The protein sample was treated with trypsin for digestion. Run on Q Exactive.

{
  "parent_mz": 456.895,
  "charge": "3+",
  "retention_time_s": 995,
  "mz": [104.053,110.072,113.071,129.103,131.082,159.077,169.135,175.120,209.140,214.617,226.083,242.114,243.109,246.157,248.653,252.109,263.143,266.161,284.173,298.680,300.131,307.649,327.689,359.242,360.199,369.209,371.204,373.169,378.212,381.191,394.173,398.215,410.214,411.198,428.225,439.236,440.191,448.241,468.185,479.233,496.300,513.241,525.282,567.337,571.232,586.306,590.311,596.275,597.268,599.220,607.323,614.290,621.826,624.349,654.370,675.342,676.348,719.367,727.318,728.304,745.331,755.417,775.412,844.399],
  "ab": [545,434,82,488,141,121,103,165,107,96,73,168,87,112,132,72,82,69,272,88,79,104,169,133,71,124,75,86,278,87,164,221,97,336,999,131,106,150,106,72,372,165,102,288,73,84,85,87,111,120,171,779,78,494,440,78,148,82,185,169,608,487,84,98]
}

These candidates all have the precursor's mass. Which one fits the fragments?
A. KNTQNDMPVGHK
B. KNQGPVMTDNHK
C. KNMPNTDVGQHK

B, sequence KNQGPVMTDNHK.

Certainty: near certain
Peak labels:
ion	m/z
imm. M	104.053
imm. H	110.072
b2-H2O(2+)	113.071
y1-H2O	129.103
b4(2+)	214.617
NQ internal	243.109
NH internal	252.109
b5(2+)	263.143
y2-H2O	266.161
y2	284.173
NQG internal	300.131
y5(2+)	307.649
b3	371.204
y6(2+)	373.169
y3-NH3	381.191
y3	398.215
b4-H2O	410.214
b4-NH3	411.198
b4	428.225
TDNH internal	468.185
y4	513.241
b5	525.282
y5-H2O	596.275
y5-NH3	597.268
b6-NH3	607.323
y5	614.290
b6	624.349
y6-H2O	727.318
y6-NH3	728.304
y6	745.331
y7	844.399
Probably mixed in: GTTSAHLAR [z=2] - b2 159.077, y1 175.120, y2 246.157, y3 359.242, y4 496.300, y5 567.337, y6 654.370, y7 755.417